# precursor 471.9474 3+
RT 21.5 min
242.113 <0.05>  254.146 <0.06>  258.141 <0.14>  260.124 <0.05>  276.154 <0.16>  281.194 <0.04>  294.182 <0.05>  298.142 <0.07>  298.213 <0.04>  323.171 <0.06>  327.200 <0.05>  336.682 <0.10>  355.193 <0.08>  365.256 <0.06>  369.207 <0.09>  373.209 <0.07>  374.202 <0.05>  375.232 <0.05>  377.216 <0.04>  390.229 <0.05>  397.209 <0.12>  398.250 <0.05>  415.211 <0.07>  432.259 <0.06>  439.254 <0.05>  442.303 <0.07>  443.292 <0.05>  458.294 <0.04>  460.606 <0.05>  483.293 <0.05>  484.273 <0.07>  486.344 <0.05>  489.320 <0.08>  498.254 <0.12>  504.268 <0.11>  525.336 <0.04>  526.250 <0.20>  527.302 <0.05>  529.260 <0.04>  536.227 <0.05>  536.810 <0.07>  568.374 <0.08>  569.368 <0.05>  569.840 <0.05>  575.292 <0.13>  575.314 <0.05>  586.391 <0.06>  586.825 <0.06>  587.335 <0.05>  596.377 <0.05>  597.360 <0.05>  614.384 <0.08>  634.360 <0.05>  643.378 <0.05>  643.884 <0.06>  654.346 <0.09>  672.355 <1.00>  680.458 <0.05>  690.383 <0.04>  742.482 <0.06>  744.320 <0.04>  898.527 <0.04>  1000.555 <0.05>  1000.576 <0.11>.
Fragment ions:
m/z 276.154: y2
m/z 504.268: y4
m/z 575.314: y5
m/z 672.355: y6
m/z 336.682: y6^2
m/z 1000.576: y9
m/z 586.825: y11^2
m/z 643.378: y12^2
m/z 614.384: b6
m/z 742.482: b7
m/z 569.840: b11^2
m/z 634.360: b12^2
m/z 258.141: y2-H2O
m/z 654.346: y6-H2O
m/z 527.302: y10-H2O^2
m/z 483.293: b5-H2O
m/z 484.273: b5-NH3
m/z 596.377: b6-H2O
m/z 597.360: b6-NH3
m/z 586.391: a6
m/z 242.113: internal-TAS-H2O
m/z 260.124: internal-TAS
m/z 298.142: internal-PAE
m/z 373.209: internal-ITAS
m/z 397.209: internal-PAEV
m/z 526.250: internal-PAEVE
m/z 643.884: y12^2 iso1
Proposed peptide: KITASLKPAEVEK (0.99)
Mods: none | Elemental formula: C63H112N16O20 | Calculated mass: 1412.8239 Da | Precursor error: -2.5 ppm | Explained intensity: 59% | Backbone bonds with an ion: 9 of 12 | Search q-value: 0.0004 | Taxon: Caulobacter vibrioides | Observed mass: 1412.820 Da | Cleavage: one end was not made by the enzyme | Residues whose order the peaks leave open: T3-A4, S5-L6, E10-V11

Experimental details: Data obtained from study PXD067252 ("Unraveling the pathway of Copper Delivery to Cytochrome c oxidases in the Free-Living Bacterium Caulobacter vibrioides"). In terms of species, the sample is from Caulobacter vibrioides NA1000. Sample conditions: strain: NA1000; material: whole cells. Peptides were generated by digestion with trypsin. Mass spectrometer used: timsTOF Pro.